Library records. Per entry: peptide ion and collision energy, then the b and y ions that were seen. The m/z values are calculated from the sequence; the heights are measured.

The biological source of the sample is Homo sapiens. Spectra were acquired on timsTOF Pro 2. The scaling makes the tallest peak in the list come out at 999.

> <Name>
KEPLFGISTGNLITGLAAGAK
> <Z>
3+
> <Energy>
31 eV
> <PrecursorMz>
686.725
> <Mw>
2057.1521
Ion m/z;Height;label
417.246;798;y5
587.351;980;y7
593.843;825;y13²⁺
615.350;467;b5
629.346;907;b12²⁺
637.359;999;y14²⁺
688.399;861;y8
736.411;706;b14²⁺
785.456;495;b7
795.946;834;y17²⁺
801.483;376;y9
914.567;376;y10
973.535;220;b9
1144.600;550;b11
1257.684;238;b12
1370.768;559;b13
END

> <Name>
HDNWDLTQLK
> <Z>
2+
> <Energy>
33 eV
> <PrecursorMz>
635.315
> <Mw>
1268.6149
Ion m/z;Height;label
253.093;999;b2
388.255;174;y3
489.303;912;y4
553.215;563;b4
602.387;182;y5
668.242;460;b5
717.414;563;y6
882.374;452;b7
903.493;571;y7
1010.433;174;b8
1017.536;991;y8
1123.517;476;b9
1132.563;611;y9
END

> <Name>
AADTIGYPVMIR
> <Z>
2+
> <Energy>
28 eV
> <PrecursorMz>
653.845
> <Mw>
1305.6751
Ion m/z;Height;label
359.156;343;b4
472.240;349;b5
518.312;313;y4
529.262;242;b6
615.365;610;y5
692.325;397;b7
778.428;327;y6
835.449;999;y7
948.534;362;y8
1049.581;229;y9
1132.571;120;b11
1164.608;297;y10
1235.645;240;y11
END

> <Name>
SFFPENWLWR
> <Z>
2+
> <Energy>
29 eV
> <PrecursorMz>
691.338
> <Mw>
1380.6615
Ion m/z;Height;label
235.108;689;b2
382.176;645;b3
474.282;694;y3
608.271;999;b5
660.362;423;y4
903.447;586;y6
1000.500;669;y7
1147.568;723;y8
END

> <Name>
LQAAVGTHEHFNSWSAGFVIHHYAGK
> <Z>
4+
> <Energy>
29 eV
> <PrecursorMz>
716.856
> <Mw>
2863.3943
Ion m/z;Height;label
242.150;999;b2
313.187;694;b3
384.224;300;b4
413.222;758;y7²⁺
438.235;595;y4
462.756;674;y8²⁺
483.293;433;b5
575.294;162;y5
596.299;817;b11²⁺
643.836;713;y12²⁺
712.353;842;y6
825.437;576;y7
924.505;640;y8
1020.490;103;b19²⁺
1044.522;600;b10
1071.573;581;y9
END

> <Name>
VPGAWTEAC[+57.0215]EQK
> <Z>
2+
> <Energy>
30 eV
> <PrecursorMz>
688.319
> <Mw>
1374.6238
Ion m/z;Height;label
325.187;910;b4
511.266;679;b5
564.245;954;y4
812.394;902;b8
865.372;999;y7
972.424;201;b9
1051.451;626;y8
1101.467;567;b10
1179.510;574;y10
1276.563;134;y11
END

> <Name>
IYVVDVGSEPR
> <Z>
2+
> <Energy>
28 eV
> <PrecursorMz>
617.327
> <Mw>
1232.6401
Ion m/z;Height;label
277.155;558;b2
376.223;132;b3
401.214;363;y3
475.292;206;b4
488.246;846;y4
545.268;999;y5
590.318;604;b5
644.336;380;y6
689.387;359;b6
759.363;757;y7
858.432;942;y8
957.500;366;y9
962.483;388;b9
1120.563;395;y10
END